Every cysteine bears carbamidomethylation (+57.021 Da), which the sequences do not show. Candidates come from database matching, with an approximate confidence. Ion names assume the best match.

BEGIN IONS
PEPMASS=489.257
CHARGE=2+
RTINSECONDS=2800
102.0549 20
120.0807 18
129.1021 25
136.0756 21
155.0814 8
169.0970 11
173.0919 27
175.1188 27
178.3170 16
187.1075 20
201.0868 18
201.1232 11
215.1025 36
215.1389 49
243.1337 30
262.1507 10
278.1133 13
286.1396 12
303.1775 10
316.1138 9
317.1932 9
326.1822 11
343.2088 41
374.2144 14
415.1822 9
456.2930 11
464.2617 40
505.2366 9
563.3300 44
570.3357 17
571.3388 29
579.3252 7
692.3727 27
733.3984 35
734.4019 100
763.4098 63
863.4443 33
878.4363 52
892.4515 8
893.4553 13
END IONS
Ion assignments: 102.0549 immonium E | 120.0807 immonium F | 175.1188 y_1 | 187.1075 a_2 | 215.1025 b_2 | 286.1396 b_3 | 316.1138 internal-DAE | 317.1932 y_3 | 415.1822 b_4 | 464.2617 y_4 | 563.3300 y_5 | 692.3727 y_6 | 763.4098 y_7 | 878.4363 y_8
Best candidate: VDAEVFAAR
How sure: 0.99
Modified residues: none | Molecular formula: C43H68N12O14 | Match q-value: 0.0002 | Order not shown by the fragments: none
Probably co-isolated: LEYNIPAR (2+), giving 243.1337 b_2 | 343.2088 y_3 | 456.2930 y_4 | 570.3357 y_5 | 733.3984 y_6

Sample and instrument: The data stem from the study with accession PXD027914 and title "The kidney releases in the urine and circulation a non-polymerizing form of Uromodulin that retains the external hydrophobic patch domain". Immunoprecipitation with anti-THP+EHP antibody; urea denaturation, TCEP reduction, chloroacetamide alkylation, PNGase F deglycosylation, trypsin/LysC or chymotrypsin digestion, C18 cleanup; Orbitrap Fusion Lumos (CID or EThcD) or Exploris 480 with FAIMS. The sample: organism: Homo sapiens; method: Orbitrap Fusion Lumos, trypsin digest, EThcD. enzyme=trypsin. The technique used to fragment the peptides was HCD.